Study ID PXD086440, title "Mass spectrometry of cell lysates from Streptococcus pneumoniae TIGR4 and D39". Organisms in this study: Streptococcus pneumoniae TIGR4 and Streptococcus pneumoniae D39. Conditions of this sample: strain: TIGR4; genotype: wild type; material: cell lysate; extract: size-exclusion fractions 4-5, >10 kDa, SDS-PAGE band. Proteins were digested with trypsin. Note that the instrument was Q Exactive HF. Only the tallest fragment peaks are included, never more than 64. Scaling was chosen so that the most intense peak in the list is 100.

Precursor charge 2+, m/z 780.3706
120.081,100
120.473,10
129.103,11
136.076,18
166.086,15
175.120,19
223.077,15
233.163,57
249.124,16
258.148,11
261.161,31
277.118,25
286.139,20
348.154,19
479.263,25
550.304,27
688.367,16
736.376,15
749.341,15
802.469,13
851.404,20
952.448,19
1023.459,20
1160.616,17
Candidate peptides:
- FLFEATDADAGQFK [0.99]
Chemical formula: C72H102N16O23
Calculated monoisotopic mass: 1558.7304 Da
Precursor mass error: -2.4 ppm
Matched intensity: 66%
Organism: Streptococcus pneumoniae
Order not shown by the fragments: F1-L2, F3-E4, A8-D9, G11-K14
Marked peaks: y4 = 479.263; y5 = 550.304; y7 = 736.376; y8 = 851.404; y9 = 952.448; y10 = 1023.459; b2 = 261.161; y1-H2O = 129.103; a2 = 233.163; FE-CO internal = 249.124; FE internal = 277.118; immonium F = 120.081